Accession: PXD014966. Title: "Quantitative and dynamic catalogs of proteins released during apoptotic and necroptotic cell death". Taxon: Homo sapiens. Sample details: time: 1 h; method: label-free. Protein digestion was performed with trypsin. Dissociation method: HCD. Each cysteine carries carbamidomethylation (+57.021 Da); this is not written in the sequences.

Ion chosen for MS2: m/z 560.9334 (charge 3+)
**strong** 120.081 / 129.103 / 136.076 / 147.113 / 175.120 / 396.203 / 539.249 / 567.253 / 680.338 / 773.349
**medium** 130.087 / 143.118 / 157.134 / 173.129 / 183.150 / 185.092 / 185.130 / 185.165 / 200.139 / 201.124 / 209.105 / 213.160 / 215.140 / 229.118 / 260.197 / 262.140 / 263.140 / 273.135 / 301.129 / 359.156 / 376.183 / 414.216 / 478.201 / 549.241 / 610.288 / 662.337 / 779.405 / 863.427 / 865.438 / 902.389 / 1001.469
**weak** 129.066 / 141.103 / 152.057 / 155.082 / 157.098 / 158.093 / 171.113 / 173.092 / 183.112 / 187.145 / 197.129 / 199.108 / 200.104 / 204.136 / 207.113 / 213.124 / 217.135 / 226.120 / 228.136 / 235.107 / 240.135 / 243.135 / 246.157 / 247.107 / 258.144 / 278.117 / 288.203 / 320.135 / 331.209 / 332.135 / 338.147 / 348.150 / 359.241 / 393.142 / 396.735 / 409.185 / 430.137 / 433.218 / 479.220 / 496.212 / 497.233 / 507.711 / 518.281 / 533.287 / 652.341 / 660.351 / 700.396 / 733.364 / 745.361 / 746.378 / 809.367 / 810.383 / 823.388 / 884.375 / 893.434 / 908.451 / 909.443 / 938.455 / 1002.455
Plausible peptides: {"HAEASAIVEYAYNDK": "99%"}
Monoisotopic mass: 1679.7791 Da
Precursor error: -0.4 ppm
Intensity explained: 55%
Bonds covered: 13 of 14
Protein match: Pumilio homolog 3 (PUM3, Q15397)
Position in protein: 248-262
Organism: Homo sapiens
Observed mass: 1679.778 Da
Order not fixed by the main ion series: H1-A2
What each peak is:
| m/z | ion |
|---|---|
| 147.11 | y(1) |
| 262.14 | y(2) |
| 376.18 | y(3) |
| 539.25 | y(4) |
| 610.29 | y(5) |
| 773.35 | y(6) |
| 902.39 | y(7) |
| 1001.47 | y(8) |
| 209.11 | b(2) |
| 338.15 | b(3) |
| 409.19 | b(4) |
| 496.21 | b(5) |
| 567.25 | b(6) |
| 680.34 | b(7) |
| 779.41 | b(8) |
| 908.45 | b(9) |
| 129.10 | y(1)-H2O |
| 130.09 | y(1)-NH3 |
| 359.16 | y(3)-NH3 |
| 884.38 | y(7)-H2O |
| 320.14 | b(3)-H2O |
| 478.20 | b(5)-H2O |
| 549.24 | b(6)-H2O |
| 662.34 | b(7)-H2O |
| 652.34 | a(7) |
| 157.13 | AI-CO internal |
| 185.13 | AI internal |
| 185.17 | IV-CO internal |
| 201.12 | VE-CO internal |
| 207.11 | YA-CO internal |
| 213.16 | IV internal |
| 229.12 | VE internal |
| 235.11 | YA internal |
| 278.12 | YN internal |
| 393.14 | YND internal |
| 136.08 | Imm-Y |